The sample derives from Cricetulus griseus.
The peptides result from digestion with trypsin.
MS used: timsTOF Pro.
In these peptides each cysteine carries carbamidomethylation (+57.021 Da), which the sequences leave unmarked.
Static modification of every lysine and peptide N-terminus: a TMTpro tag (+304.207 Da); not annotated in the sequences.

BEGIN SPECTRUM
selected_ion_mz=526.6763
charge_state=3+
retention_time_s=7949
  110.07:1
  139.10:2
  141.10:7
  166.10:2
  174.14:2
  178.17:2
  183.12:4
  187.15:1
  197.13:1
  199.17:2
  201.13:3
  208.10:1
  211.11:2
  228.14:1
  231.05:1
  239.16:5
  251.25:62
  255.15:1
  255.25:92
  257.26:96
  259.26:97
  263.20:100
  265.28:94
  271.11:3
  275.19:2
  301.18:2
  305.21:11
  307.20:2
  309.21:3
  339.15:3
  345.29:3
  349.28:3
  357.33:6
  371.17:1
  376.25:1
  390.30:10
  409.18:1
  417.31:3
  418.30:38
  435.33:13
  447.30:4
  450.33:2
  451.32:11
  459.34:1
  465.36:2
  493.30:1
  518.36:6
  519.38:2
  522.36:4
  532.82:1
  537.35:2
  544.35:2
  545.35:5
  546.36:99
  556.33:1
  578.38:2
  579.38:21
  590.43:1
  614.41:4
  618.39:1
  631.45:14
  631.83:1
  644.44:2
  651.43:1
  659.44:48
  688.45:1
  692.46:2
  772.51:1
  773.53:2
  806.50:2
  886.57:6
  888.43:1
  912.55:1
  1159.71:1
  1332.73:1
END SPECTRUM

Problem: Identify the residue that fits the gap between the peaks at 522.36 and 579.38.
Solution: A gap of 57.02 fits glycine (G), residue mass 57.02.

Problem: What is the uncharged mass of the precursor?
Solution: Evaluating 3 × (m/z − 1.00728) gives 1577.007 Da.

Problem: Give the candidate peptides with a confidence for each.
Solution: LQILNLGAK
Match confidence: very high, 99%

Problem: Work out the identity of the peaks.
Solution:
305.21	tag ion
390.30	a(1)
418.30	b(1)
451.32	y(1)
518.36	a(2)
522.36	y(2)
546.36	b(2)
579.38	y(3)
631.45	a(3)
659.44	b(3)
692.46	y(4)
772.51	b(4)
806.50	y(5)
886.57	b(5)

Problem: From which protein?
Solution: AP-3 complex subunit beta (Ap3b1, G3H316), residues 533 to 541.